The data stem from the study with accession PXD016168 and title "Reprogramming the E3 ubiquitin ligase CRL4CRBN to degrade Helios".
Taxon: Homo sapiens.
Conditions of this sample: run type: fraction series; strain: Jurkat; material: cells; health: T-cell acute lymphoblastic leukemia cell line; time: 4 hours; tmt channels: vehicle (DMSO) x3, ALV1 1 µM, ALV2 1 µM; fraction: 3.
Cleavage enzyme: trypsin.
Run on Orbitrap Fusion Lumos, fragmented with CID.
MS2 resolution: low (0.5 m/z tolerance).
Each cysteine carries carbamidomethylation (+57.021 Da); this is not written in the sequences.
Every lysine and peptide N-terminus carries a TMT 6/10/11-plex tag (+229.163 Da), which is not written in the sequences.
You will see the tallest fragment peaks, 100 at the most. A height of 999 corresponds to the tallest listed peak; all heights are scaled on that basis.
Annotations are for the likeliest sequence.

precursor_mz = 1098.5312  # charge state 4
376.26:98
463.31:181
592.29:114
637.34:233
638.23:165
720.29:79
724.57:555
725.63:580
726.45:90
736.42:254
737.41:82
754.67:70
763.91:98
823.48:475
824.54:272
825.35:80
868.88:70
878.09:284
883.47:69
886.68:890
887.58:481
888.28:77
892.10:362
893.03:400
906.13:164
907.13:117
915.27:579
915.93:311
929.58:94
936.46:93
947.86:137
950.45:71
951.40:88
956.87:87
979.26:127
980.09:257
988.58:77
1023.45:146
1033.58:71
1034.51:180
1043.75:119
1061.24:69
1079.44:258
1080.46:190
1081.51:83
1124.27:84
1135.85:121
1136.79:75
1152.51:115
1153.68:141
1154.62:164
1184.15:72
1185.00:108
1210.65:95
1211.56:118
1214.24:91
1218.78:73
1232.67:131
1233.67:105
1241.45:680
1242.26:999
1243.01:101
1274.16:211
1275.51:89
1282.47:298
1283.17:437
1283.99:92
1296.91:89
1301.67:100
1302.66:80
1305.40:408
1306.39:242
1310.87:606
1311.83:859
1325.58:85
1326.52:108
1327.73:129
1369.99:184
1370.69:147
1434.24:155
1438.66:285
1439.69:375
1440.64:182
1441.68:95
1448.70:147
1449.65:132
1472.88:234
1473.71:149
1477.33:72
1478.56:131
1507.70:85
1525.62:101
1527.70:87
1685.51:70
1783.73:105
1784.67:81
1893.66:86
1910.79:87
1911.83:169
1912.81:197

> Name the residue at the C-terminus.
Lysine (K)

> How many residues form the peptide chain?
A total of 36 residues.

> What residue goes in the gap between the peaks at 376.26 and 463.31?
The peaks are 87.05 apart, matching serine (S) with residue mass 87.03.

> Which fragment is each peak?
376.26 y1 | 463.31 y2 | 592.29 y3 | 736.42 y5 | 823.48 y6 | 936.46 y7 | 1023.45 y8 | 1152.51 y9 | 1448.70 y12 | 886.68 y15^2 | 915.27 y16^2 | 1241.45 y22^2 | 1305.40 y23^2 | 1369.99 y24^2 | 1477.33 y26^2 | 637.34 b3 | 950.45 b6 | 1079.44 b7 | 1210.65 b8 | 1325.58 b9 | 1438.66 b10 | 892.10 b13^2 | 1910.79 b14 | 1061.24 b16^2 | 1310.87 b21^2 | 1507.70 b11-H2O | 1301.67 b21-H2O^2 | 737.41 y5 isotope | 824.54 y6 isotope | 1080.46 b7 isotope | 1449.65 y12 isotope

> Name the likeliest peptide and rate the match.
* M(+15.99)LFSPEEMDLSQEQPLDAQQGPPEPAQESLSGSESK: highly likely, 95%